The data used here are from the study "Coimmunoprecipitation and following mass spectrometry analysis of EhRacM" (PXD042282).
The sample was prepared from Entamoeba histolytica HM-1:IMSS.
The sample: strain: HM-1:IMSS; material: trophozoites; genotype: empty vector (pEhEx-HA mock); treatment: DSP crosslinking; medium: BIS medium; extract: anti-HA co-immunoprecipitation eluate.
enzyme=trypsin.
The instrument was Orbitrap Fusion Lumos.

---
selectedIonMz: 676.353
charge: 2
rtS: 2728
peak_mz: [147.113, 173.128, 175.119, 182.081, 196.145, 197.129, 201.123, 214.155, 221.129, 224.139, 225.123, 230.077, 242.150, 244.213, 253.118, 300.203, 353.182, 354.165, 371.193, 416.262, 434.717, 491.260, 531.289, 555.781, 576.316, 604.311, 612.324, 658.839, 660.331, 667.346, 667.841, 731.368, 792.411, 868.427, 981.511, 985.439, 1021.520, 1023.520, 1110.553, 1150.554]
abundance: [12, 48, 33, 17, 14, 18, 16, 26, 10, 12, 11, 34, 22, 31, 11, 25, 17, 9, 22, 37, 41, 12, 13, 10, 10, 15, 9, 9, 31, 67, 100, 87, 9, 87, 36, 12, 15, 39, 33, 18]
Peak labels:
175.119,y1+
416.262,y3+
531.289,y4+
660.331,y5+
731.368,y6+
868.427,y7+
434.717,y7++
981.511,y8+
491.260,y8++
1110.553,y9+
555.781,y9++
612.324,y10++
242.150,b2+
371.193,b3+
224.139,b2-H2O+
225.123,b2-NH3+
353.182,b3-H2O+
354.165,b3-NH3+
604.311,b5-NH3+
214.155,a2+
667.346,parent-H2O++
667.841,parent-NH3++
Best hit: QLELHAEDLQR (secure)
Chemical formula: C57H94N18O20
Theoretical neutral mass: 1350.6892 Da
Explained intensity: 68%
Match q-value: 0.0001
From protein: Cortexillin II, putative (EHI_103430, C4LVI7)
Species: Entamoeba histolytica
Neutral mass: 1350.691 Da